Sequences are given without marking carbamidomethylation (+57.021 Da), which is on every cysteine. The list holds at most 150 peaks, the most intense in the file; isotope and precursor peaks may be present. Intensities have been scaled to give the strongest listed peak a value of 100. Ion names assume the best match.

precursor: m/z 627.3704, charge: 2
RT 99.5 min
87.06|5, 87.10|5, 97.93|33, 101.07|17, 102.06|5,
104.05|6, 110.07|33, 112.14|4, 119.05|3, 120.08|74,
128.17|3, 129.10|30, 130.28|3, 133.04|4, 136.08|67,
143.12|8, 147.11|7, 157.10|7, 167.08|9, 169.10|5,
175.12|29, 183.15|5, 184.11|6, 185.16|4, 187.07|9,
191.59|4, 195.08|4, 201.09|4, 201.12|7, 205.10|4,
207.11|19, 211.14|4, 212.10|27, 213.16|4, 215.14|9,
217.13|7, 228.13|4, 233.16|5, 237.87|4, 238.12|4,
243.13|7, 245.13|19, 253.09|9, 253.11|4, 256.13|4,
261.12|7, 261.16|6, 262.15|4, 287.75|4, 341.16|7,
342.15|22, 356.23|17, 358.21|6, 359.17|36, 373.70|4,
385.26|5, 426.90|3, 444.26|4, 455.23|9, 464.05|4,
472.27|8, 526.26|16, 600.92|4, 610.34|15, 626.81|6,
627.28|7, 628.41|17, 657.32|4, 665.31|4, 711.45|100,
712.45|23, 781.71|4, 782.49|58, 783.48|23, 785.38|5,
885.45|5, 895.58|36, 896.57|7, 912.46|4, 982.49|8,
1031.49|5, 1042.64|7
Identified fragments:
y1 +R 175.12
y6 711.45
y6++ 356.23
y7 +A 782.49
y8 +L 895.58
y9 +F 1042.64
b2 +NP 212.10
b3 +F 359.17
b2-NH3 195.08
b3-H2O 341.16
b3-NH3 342.15
b4-NH3 455.23
b5-NH3 526.26
a1 87.06
a2 184.11
AP internal 169.10
PI-CO internal 183.15
IV-CO internal 185.16
PI internal 211.14
IV internal 213.16
PF-CO internal 217.13
IN internal 228.13
FL-CO internal 233.16
PF internal 245.13
FL internal 261.16
PFL internal 358.21
imm. F 120.08
y6 isotope 712.45
y7 isotope 783.48
Match: NPFLAPIVINR
Confidence: firm, 99%
Mods: none
Formula: C59H96N16O14
Calculated monoisotopic mass: 1252.7292 Da
Share of listed intensity explained: 55%
Bonds covered: 5 of 10
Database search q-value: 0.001

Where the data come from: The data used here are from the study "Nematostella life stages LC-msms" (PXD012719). Organism of origin: Nematostella vectensis. Digestion enzyme: trypsin. Tandem mass spectra were obtained on Q Exactive by means of HCD fragmentation.